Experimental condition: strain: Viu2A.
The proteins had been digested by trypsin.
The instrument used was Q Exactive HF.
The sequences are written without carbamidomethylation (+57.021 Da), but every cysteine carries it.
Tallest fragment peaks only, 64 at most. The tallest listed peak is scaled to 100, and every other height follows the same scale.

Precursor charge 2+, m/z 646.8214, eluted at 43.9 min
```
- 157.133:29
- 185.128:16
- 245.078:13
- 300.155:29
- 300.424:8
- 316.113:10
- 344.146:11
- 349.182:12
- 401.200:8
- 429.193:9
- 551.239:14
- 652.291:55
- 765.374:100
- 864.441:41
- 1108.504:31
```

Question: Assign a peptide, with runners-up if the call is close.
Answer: LADEVLTSDSSR
P(correct): 99%
Other candidates: none in contention

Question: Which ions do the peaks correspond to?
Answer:
349.18 y3
551.24 y5
652.29 y6
765.37 y7
864.44 y8
1108.50 y10
185.13 b2
300.16 b3
429.19 b4
157.13 a2
401.20 a4
245.08 int DE
316.11 int ADE
344.15 int DEV

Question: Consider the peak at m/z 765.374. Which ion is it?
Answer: Peak m/z 765.374 -> y7: the last 7 residues (LTSDSSR), charge 1+.

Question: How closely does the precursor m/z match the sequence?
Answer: The error is +2.1 ppm relative to the theoretical m/z of 646.8201.